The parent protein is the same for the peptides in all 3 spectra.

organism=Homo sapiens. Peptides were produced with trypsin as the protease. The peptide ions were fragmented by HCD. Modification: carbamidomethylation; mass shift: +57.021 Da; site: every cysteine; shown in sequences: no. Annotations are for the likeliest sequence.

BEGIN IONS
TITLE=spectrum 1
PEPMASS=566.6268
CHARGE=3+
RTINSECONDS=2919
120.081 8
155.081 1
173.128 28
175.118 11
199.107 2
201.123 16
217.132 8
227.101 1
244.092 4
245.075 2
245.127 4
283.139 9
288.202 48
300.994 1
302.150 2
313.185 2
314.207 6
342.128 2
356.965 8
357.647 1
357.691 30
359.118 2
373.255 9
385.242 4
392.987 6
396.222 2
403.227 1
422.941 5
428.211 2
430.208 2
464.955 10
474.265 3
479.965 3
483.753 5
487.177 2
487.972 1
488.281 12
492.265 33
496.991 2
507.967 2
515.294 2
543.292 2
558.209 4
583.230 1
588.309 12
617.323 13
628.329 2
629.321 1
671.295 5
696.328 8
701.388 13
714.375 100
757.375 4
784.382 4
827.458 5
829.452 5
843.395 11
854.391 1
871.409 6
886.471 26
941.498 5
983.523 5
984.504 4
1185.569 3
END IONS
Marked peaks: y1+ +R at 175.118, y3+ +VV at 373.255, y4+ +D at 488.281, y5+ +E at 617.323, y6+ +P at 714.375, y6++ at 357.691, y7+ +L at 827.458, y8+ +N at 941.498, y10+ +DE at 1185.569, b2+ +TV at 201.123, b3+ +I at 314.207, b4+ +A at 385.242, b6+ +QD at 628.329, b7+ +E at 757.375, b8+ +N at 871.409, b9+ +L at 984.504, b8-NH3+ at 854.391, a2+ at 173.128, internal PE-CO at 199.107, internal PE at 227.101, internal QD at 244.092, internal DE at 245.075, internal IAQ at 313.185, internal PED at 342.128, internal DEN at 359.118, internal IAQD at 428.211, internal QDEN at 487.177
Potential peptides:
- TVIAQDENLPEDVVR (near certain)

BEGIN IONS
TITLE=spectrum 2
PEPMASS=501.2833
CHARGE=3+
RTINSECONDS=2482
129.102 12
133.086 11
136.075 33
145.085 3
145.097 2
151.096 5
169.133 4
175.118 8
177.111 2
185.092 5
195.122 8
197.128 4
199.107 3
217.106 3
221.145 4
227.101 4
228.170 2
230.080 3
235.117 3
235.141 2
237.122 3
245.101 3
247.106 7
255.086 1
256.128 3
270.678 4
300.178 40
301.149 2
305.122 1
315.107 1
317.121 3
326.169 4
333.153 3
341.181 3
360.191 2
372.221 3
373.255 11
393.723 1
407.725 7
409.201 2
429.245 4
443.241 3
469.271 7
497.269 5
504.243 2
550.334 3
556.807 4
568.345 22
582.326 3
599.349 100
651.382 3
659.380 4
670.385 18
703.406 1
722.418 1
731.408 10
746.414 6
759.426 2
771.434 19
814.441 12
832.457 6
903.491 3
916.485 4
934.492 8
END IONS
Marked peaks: y1+ +R at 175.118, y3+ +VV at 373.255, y5+ +PE at 599.349, y5++ at 300.178, y6+ +A at 670.385, y7+ +T at 771.434, y8+ +Y at 934.492, b2+ +VK at 228.170, b4+ +GS at 372.221, b5+ +P at 469.271, b5++ at 235.141, b6+ +V at 568.345, b7+ +Y at 731.408, b8+ +T at 832.457, b9+ +A at 903.491, y5-NH3+ at 582.326, y8-H2O+ at 916.485, y10-H2O++ at 556.807, b6-H2O+ at 550.334, b8-H2O+ at 814.441, b8-H2O++ at 407.725, b9-H2O++ at 443.241, internal PV-CO at 169.133, internal SP at 185.092, internal PV at 197.128, internal PE-CO at 199.107, internal PE at 227.101, internal PEV at 326.169, internal GSPV at 341.181, internal PVY at 360.191, Imm-Y at 136.075
Potential peptides:
- VKGSPVYTAPEVVR (near certain)

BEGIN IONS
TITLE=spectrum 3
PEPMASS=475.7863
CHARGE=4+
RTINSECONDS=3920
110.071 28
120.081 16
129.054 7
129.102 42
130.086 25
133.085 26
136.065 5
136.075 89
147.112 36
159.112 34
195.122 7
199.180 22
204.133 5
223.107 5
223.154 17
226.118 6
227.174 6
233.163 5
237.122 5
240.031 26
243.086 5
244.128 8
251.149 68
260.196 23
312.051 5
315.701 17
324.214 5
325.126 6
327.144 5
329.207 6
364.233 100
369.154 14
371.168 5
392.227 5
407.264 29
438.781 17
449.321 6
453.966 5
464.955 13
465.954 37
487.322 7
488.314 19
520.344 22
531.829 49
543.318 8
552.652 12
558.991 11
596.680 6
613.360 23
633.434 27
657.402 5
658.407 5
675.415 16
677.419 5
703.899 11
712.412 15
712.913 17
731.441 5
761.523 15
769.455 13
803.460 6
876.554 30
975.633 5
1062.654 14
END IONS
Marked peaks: y1+ +K at 147.112, y2+ +L at 260.196, y3+ +F at 407.264, y3++ at 204.133, y4+ +L at 520.344, y5+ +L at 633.434, y6+ +K at 761.523, y7+ +D at 876.554, y7++ at 438.781, y8+ +V at 975.633, y8++ at 488.314, y9+ +S at 1062.654, y9++ at 531.829, y10++ +Y at 613.360, y12++ +PT at 712.412, b2+ +IL at 227.174, b3+ +H at 364.233, b6+ +LPT at 675.415, y1-H2O+ at 129.102, y1-NH3+ at 130.086, y12-NH3++ at 703.899, b6-H2O+ at 657.402, b6-H2O++ at 329.207, a2+ at 199.180, internal LH-CO at 223.154, internal DK at 244.128, internal LH at 251.149, internal LLFL at 487.322, Imm-H at 110.071, Imm-F at 120.081, Imm-Y at 136.075, y12++ 13C at 712.913
Potential peptides:
- ILHLPTYSVDKLLFLK (near certain)

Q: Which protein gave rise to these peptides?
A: Serine/threonine-protein kinase ULK4 (ULK4, Q96C45).

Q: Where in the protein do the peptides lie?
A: TVIAQDENLPEDVVR (85-99), VKGSPVYTAPEVVR (179-192), ILHLPTYSVDKLLFLK (442-457).

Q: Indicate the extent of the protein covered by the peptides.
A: 45 of the 1275 residues, or 4%.